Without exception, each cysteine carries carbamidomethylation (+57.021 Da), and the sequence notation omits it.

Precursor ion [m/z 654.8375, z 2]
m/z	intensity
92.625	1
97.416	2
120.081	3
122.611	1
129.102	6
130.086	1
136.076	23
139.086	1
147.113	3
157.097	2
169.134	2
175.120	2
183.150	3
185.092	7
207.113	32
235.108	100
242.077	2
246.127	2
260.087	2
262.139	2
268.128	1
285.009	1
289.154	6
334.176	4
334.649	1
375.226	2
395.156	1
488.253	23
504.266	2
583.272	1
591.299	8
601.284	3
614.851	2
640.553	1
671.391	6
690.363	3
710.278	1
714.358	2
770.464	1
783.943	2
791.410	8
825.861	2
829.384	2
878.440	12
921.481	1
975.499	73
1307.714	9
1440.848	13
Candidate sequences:
1) YAVPSTVSEIDK | secure, 99%
Mods: none
Molecular formula: C58H93N13O21
Share of listed intensity explained: 80%
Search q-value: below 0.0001
Taxon: Nitrososphaera viennensis
Stretches of unproven order: Y1-A2
Fragment assignments: 235.108 b2 | 975.499 y9 | 207.113 a2 | 136.076 Y immonium | 488.253 y9 2+ | 878.440 y8 | 591.299 y5 | 791.410 y7 | 185.092 int. PS | 129.102 y1-H2O | 334.176 b3 | 601.284 int. PSTVSE | 690.363 y6 | 147.113 y1 | 157.097 int. PS-CO | 262.139 y2 | 504.266 y4 | 375.226 y3 | 130.086 y1-NH3

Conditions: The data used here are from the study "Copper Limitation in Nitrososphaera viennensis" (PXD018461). This sample is of Nitrososphaera viennensis EN76 origin. Experimental condition: strain: EN76; material: cells; treatment: copper limitation (TETA chelator); time: 13 days; extract: TRIzol protein extract. Protein digestion was performed with trypsin. Which instrument? Q Exactive Plus. Fragment m/z values are singly charged equivalents where a charge could be assigned, and as recorded otherwise.